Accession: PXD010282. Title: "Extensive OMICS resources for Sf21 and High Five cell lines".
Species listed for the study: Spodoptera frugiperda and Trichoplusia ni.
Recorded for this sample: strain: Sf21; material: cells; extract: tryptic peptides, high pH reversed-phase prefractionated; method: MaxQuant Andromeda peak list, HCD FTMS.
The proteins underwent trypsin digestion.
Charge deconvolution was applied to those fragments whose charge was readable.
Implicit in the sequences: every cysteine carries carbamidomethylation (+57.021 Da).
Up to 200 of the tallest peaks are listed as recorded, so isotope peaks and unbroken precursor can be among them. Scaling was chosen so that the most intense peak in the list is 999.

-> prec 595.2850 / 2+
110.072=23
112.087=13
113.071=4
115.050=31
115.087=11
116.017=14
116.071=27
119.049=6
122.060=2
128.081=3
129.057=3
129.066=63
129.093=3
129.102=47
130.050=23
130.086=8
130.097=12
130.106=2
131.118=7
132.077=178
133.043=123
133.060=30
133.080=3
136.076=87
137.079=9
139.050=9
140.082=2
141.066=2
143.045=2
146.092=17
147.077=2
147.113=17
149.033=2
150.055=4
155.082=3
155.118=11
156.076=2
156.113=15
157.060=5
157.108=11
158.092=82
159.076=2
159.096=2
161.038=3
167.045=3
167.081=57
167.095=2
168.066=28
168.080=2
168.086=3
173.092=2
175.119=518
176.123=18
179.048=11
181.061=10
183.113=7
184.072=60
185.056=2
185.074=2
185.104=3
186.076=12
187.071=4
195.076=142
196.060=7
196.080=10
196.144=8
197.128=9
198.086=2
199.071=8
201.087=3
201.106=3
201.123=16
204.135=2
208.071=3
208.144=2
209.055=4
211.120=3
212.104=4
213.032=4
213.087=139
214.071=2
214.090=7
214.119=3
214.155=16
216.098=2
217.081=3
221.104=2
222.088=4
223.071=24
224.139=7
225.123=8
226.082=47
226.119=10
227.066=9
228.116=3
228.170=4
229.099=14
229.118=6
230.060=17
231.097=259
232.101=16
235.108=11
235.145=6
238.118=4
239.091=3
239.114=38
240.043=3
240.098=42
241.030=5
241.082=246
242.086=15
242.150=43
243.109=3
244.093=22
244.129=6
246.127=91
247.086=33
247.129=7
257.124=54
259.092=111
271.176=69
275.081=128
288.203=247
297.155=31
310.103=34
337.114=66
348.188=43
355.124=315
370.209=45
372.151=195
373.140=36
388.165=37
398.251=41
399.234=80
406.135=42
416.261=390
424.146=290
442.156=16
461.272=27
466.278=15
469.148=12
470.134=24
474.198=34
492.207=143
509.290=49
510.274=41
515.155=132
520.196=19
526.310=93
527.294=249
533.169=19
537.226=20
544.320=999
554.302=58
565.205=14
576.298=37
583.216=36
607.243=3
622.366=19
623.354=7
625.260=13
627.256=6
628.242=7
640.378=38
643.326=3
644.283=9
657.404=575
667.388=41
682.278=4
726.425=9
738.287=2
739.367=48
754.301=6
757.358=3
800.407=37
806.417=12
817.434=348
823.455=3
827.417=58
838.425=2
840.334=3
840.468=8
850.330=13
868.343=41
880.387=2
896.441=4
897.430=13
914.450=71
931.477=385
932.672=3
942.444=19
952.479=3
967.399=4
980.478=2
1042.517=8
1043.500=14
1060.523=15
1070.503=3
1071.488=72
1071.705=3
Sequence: EENCIQQIR
Assignment confidence: near certain
Elemental formula: C47H80N16O18S | Theoretical neutral mass: 1188.5557 Da | Precursor mass error: -0.2 ppm | Intensity explained: 64% | Protein match: Protein BCCIP homolog (LOC118270656, A0A2H1X1Z7) | Species: Spodoptera frugiperda | Precursor neutral mass: 1188.555 Da | Residues whose order the peaks leave open: none
Ions assigned:
544.320 → y4+
657.404 → y5+
175.119 → y1+
416.261 → y3+
931.477 → y7+
817.434 → y6+
355.124 → b3-H2O+
231.097 → a2+
527.294 → y4-NH3+
288.203 → y2+
241.082 → b2-H2O+
515.155 → b4-H2O+
275.081 → int NC
133.043 → immonium C(cam)
259.092 → b2+
526.310 → y4-H2O+
158.092 → y1-NH3+
399.234 → y3-NH3+
914.450 → y7-NH3+
271.176 → y2-NH3+
257.124 → int QQ
226.082 → int EN-H2O
370.209 → int IQQ
242.150 → int IQ
398.251 → y3-H2O+
640.378 → y5-NH3+
388.165 → int NCI
800.407 → y6-NH3+
247.086 → int NC-CO
244.093 → int EN
533.169 → b4+
176.123 → y1+ 13C
214.155 → int IQ-CO
232.101 → a2+ 13C
242.086 → b2-H2O+ 13C
1060.523 → y8+
1043.500 → y8-NH3+
112.087 → immonium R-NH3
157.108 → y1-H2O+
1042.517 → y8-H2O+
628.242 → b5-H2O+
159.096 → y1-NH3+ 13C
216.098 → int EN-CO